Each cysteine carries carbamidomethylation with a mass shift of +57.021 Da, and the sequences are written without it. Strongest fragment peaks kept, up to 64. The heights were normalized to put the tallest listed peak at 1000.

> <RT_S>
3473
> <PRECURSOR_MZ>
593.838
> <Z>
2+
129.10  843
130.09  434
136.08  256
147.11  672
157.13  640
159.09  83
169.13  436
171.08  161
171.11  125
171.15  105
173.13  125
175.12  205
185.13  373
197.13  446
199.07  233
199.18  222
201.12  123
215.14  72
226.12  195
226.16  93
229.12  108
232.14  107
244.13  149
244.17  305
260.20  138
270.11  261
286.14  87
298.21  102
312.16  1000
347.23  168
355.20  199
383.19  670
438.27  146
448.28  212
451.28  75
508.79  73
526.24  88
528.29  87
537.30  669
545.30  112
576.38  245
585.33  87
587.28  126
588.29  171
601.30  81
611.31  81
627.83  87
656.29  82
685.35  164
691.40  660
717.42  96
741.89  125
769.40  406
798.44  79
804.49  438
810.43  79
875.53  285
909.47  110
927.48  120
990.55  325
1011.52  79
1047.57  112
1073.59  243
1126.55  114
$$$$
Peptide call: [Delta:H(2)C(2)]-LGDAIDKTSLK
Posterior probability: 45%
Close rivals: none in contention
Interpreted peaks: {"b3": 312.16, "y1-H2O": 129.10, "y1": 147.11, "b4": 383.19, "y6": 691.40, "internal-AI-CO": 157.13, "b2": 197.13, "y7": 804.49, "a2": 169.13, "y1-NH3": 130.09, "internal-AI": 185.13, "y9": 990.55, "y8": 875.53, "y5": 576.38, "y4": 448.28, "a4": 355.20, "y3": 347.23, "internal-DK": 244.13, "y8(2+)": 438.27, "y2": 260.20, "internal-SL-CO": 173.13, "internal-SL": 201.12, "b9": 927.48, "y10": 1047.57, "b9-H2O": 909.47, "internal-ID": 229.12, "parent-NH3(2+)": 585.33, "b6": 611.31}

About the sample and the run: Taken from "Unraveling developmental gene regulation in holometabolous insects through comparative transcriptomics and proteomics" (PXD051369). Sample source (organism): Bombyx mori. Sample conditions: material: whole animal; time: pupa, day 3 post-pupation; stage: pupa. The proteins underwent trypsin digestion. Acquired on Orbitrap Exploris 480 with HCD.